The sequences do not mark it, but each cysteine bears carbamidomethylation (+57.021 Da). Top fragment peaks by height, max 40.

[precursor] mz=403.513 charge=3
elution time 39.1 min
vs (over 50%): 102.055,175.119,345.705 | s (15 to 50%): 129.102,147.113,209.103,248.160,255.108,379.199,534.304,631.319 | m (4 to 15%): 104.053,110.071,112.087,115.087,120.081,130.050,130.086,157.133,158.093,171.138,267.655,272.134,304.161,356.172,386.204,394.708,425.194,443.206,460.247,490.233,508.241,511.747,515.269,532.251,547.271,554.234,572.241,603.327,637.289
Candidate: AHFSEEEMTK
Estimated probability: 99%
Close rivals: none
Molecular formula: C51H77N13O19S | Monoisotopic mass: 1207.5179 Da | Intensity explained: 39% | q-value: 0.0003 | Precursor neutral mass: 1207.517 Da | Order not shown by the fragments: A1-H2
Fragment ions:
147.113	y1
248.160	y2
379.199	y3
508.241	y4
637.289	y5
209.103	b2
356.172	b3
443.206	b4
572.241	b5
129.102	y1-H2O
130.086	y1-NH3
490.233	y4-H2O
425.194	b4-H2O
554.234	b5-H2O
102.055	immonium E
104.053	immonium M
110.071	immonium H
120.081	immonium F

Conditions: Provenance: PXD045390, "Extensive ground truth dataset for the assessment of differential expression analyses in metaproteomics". Peptides were produced with trypsin as the protease. Acquisition details: instrument Orbitrap Exploris 480, fragmentation HCD.